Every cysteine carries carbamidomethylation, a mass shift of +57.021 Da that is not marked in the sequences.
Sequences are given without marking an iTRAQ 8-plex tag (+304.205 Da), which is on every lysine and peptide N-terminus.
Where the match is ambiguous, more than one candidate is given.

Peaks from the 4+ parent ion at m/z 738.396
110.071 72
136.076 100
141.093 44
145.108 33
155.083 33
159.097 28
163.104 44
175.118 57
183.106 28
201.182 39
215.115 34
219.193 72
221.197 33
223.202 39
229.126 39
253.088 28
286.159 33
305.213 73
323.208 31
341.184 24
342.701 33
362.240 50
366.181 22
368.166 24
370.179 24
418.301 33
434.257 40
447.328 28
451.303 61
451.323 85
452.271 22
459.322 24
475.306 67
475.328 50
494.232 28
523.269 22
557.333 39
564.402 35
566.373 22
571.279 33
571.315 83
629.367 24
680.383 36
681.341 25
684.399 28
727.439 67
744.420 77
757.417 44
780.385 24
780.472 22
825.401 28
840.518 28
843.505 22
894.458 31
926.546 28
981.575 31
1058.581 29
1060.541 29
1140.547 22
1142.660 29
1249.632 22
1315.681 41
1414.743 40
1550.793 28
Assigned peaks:
136.076,Imm-Y
451.323,y1
744.420,b5
305.213,tag ion
110.071,Imm-H
362.240,b1
475.328,b2
1315.681,b10
1414.743,b11
564.402,y2
1058.581,b8
447.328,a2
825.401,b13-NH3 2+
Rank 1: GLPGDVTNQEVHDLLSDYELK - 90%
Modifications: only the fixed ones
Elemental formula: C116[13C]14H208N32[15N]2O43
Matched intensity: 29%
Bonds covered: 8 of 20
Precursor neutral mass: 2949.555 Da
Order not shown by the fragments: P3-D5, V6-N8, Q9-E10, H12-E19

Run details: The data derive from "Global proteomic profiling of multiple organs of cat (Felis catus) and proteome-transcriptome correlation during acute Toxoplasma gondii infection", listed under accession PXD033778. The sample material stems from Felis catus. Sample conditions: time: 7 days post-infection. The enzyme used for digestion was trypsin. Acquisition instrument: TripleTOF 5600.